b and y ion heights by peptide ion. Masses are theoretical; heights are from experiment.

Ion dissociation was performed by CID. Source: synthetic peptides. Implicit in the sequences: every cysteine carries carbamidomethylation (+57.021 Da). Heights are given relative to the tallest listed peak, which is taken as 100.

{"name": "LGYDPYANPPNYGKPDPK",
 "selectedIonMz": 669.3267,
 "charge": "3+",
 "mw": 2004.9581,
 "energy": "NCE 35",
 "x": [244.166,334.176,359.193,402.716,449.203,456.245,459.738,508.264,546.256,556.790,584.340,613.812,641.362,649.330,709.319,730.862,779.388,780.356,804.425,824.394,836.902,881.907,894.399,918.434,918.468,930.434,946.944,991.452,1015.521,1088.505,1112.573,1202.548,1226.616,1365.611],
 "intensity": [19,2,1,1,14,1,1,1,1,5,4,3,8,3,2,2,42,11,1,1,12,100,4,11,11,1,7,1,1,1,1,1,1,1],
 "label": ["y2","b3","y3","y7++","b4","y4","y8++","y9++","b5","y10++","y5","y11++","y6","y12++","b6","y13++","y14++","b7","y7","b15++","y15++","b16++","b8","y16++","y8","b17++","y17++","b9","y9","b10","y10","b11","y11","b12"]}

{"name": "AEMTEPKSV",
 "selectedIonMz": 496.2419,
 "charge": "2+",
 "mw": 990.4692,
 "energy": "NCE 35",
 "x": [201.087,205.118,280.158,330.682,332.127,333.213,394.186,396.202,430.266,433.175,437.702,460.723,559.309,562.218,659.271,660.356,787.365,791.397,874.398,920.439],
 "intensity": [39,9,1,1,16,5,4,56,100,19,18,3,24,46,2,64,13,87,13,1],
 "label": ["b2","y2","y5++","y6++","b3","y3","b7++","y7++","y4","b4","b8++","y8++","y5","b5","b6","y6","b7","y7","b8","y8"]}

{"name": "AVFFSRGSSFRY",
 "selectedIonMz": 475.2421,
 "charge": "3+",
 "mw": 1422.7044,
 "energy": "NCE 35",
 "x": [169.595,171.113,182.081,243.129,286.645,318.181,330.161,338.182,354.695,383.206,426.722,465.250,470.238,480.238,485.251,543.772,552.282,553.773,572.283,621.823,627.307,659.315,676.841,708.383,716.336,765.404,852.436,939.468],
 "intensity": [1,5,1,1,1,2,1,1,1,1,1,1,1,2,1,1,1,8,1,1,100,1,1,1,1,1,1,1],
 "label": ["y2++","b2","y1","y3++","y4++","b3","y5++","y2","b6++","b7++","b8++","b4","b9++","y8++","y3","b10++","b5","y9++","y4","b11++","y10++","y5","y11++","b6","y6","b7","b8","b9"]}